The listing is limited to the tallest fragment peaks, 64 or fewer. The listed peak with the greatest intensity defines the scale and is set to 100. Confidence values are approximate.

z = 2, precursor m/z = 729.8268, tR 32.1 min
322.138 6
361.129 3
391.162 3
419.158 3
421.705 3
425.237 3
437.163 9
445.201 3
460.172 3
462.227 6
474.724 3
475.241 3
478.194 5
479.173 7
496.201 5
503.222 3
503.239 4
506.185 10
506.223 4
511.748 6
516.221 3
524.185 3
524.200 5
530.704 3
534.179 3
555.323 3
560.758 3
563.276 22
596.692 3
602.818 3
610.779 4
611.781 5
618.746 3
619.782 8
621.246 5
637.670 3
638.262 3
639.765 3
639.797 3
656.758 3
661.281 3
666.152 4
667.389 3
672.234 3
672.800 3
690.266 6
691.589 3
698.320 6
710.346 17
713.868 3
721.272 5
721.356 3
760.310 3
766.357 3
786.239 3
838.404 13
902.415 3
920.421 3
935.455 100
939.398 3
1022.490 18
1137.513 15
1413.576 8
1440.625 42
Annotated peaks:
- 462.227: y4
- 563.276: y5 +T
- 710.346: y6 +F
- 838.404: y7 +Q
- 935.455: y8 +P
- 1022.490: y9 +S
- 511.748: y9++
- 1137.513: y10 +D
- 619.782: y11++ +T
- 322.138: b3 +YGT
- 437.163: b4 +D
- 524.200: b5 +S
- 621.246: b6 +P
- 445.201: y4-NH3
- 503.239: y9-NH3++
- 560.758: y10-NH3++
- 610.779: y11-H2O++
- 419.158: b4-H2O
- 506.185: b5-H2O
- 496.201: a5
Peptide: YGTDSPQFTDATR
Probability: 99%
Mods: none | Chemical formula: C62H91N17O24 | Monoisotopic mass: 1457.6423 Da | Mass error: -2.2 ppm | Share of listed intensity explained: 57% | Bonds covered: 8 of 12 | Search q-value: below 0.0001

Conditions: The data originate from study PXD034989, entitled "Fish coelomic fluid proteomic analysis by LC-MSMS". Digestion of the proteins employed trypsin. Instrument: timsTOF Pro.